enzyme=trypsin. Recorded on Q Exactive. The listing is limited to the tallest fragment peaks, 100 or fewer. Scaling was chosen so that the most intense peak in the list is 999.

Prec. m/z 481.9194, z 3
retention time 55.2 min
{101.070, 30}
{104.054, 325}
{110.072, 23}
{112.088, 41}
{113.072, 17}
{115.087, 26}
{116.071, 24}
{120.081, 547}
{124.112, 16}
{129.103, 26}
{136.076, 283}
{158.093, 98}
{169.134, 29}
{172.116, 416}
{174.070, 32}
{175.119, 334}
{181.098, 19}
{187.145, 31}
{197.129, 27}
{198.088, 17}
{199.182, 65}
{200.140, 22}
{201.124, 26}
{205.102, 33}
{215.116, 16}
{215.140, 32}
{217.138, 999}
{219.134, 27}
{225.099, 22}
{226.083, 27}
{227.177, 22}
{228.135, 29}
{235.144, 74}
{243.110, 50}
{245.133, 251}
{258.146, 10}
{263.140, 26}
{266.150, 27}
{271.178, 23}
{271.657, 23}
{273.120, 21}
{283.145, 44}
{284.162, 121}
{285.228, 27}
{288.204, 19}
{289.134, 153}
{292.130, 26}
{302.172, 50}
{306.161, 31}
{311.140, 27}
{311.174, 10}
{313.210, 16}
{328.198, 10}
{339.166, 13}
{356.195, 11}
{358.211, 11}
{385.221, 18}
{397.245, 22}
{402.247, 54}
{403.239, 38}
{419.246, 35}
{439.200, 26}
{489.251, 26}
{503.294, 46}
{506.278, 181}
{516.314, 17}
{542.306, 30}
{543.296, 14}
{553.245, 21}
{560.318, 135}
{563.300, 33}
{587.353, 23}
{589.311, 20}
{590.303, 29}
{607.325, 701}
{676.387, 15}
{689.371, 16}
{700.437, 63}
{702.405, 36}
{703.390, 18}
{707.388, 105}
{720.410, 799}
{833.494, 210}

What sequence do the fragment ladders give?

Precursor m/z 481.9194, charge 3+, neutral mass 1442.736 Da.

y series | from C-terminus | start H2O + H+ (19.018):
y1 175.119: +156.101 = R
y2 288.204: +113.085 = L/I
y ion 402.247: +114.043 = possibly N, or G + G
y ion 503.294: +101.047 = T
y ion 560.318: +57.024 = G
y ion 707.388: +147.070 = F
Subtracting the last y ion from MH+: 736.36 = a gap (residues unknown)

The b series is read from the N-terminus and starts from a proton (1.007):
b2 311.140: +310.133 = tentatively F + Y, order unknown
b3 439.200: +128.060 = Q
b4 553.245: +114.045 = N

From b 553.245, y 707.388 and the neutral mass: 184.12 = tentatively A + L/I, order unknown

Partial sequence: {310.133}QN{184.12}FGT{114.043}LR. L is written for L/I.

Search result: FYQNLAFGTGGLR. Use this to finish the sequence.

FY accounts for the 310.133 gap (calc. 310.132).
LA accounts for the 184.12 gap (calc. 184.121).
GG accounts for the 114.043 gap (calc. 114.043).
Total: 1442.731 Da calculated, 1442.736 Da from the precursor.

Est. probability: 99%
Interpreted peaks:
101.070: Q immonium
112.088: R-NH3 immonium
120.081: F immonium
136.076: Y immonium
158.093: y(1)-NH3
175.119: y(1)
228.135: GGL internal
271.178: y(2)-NH3
271.657: y(6)-H2O++
273.120: GTGG internal
283.145: a(2)
288.204: y(2)
311.140: b(2)
328.198: y(3)-NH3
356.195: QNL internal
385.221: y(4)-NH3
402.247: y(4)
439.200: b(3)
503.294: y(5)
542.306: y(6)-H2O
543.296: y(6)-NH3
553.245: b(4)
560.318: y(6)
689.371: y(7)-H2O
707.388: y(7)
Another precursor seems to contribute: MLITSLMR (2+, m/z 482.77): b(2) 245.133, y(2) 306.161, y(3) 419.246, y(4) 506.278, y(5) 607.325, y(6) 720.410, y(7) 833.494